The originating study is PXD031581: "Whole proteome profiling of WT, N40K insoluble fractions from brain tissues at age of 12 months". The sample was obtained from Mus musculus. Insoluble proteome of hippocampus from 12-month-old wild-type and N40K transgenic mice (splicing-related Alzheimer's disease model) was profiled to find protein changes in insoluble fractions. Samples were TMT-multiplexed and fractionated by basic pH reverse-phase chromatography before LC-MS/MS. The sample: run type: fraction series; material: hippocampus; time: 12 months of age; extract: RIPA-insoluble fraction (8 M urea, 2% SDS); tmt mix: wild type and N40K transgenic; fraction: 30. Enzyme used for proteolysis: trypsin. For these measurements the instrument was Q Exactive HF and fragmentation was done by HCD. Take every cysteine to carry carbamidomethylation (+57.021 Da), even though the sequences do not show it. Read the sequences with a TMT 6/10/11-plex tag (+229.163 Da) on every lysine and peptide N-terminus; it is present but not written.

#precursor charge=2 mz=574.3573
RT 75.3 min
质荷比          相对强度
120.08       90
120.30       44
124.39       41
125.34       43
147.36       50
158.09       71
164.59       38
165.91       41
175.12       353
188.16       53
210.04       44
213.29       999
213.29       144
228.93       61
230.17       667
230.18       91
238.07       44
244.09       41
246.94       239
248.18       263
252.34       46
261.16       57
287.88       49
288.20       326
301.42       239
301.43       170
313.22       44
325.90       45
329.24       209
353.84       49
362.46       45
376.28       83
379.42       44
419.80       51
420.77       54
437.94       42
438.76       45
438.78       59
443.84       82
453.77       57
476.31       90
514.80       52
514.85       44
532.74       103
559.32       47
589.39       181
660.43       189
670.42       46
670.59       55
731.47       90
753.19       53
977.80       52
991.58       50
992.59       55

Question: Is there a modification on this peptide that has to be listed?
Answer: No modification to report.

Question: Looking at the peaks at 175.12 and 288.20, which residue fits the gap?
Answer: The observed gap, 113.08, agrees with the residue mass of leucine or isoleucine (L/I), 113.08.

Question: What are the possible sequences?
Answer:
#1 VFLAAELR (99%)

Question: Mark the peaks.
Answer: F immonium at 120.08 | y1-17 at 158.09 | y1 at 175.12 | tag ion at 230.17 | y2 at 288.20 | b1 at 329.24 | b2 at 476.31 | y5 at 559.32 | b3 at 589.39 | b4 at 660.43 | b5 at 731.47

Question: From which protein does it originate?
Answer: TMF-regulated nuclear protein 1 (Trnp1, Q80ZI1), residues 129 to 136.

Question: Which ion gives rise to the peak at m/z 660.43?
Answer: m/z 660.43 is b4: the first 4 residues (VFLA), charge 1+.

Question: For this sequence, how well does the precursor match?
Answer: The computed m/z is 574.3555; the error is therefore +3.2 ppm.